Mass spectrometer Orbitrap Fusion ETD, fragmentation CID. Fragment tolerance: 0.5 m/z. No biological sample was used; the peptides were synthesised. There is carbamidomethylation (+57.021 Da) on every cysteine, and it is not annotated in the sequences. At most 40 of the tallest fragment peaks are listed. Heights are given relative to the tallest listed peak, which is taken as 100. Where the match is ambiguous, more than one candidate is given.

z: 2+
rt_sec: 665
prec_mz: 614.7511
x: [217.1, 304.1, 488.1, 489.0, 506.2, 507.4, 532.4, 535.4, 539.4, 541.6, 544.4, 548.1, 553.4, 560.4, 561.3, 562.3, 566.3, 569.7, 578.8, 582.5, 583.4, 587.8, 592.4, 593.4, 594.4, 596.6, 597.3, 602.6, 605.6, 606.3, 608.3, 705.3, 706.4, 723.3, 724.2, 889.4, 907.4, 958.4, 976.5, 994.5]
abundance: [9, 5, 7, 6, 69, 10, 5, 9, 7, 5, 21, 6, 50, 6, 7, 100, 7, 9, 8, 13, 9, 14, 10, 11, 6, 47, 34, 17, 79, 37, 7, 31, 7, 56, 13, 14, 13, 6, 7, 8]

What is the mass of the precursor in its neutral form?
Subtract 1.00728 from the m/z and multiply the result by 2: 1227.488 Da.

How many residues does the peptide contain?
Length: 11 residues.

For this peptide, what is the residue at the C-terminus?
Serine [S].

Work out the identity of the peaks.
506.2  y5
723.3  b6
907.4  b8
994.5  b9
562.3  b10^2
217.1  y2-H2O
304.1  y3-H2O
488.1  y5-H2O
705.3  b6-H2O
889.4  b8-H2O
976.5  b9-H2O
566.3  a5
605.6  precursor-H2O^2
507.4  y5+i
706.4  b6-H2O+i
724.2  b6+i

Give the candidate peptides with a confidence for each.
{"EEHPTEPSSES": "firm, 99%"}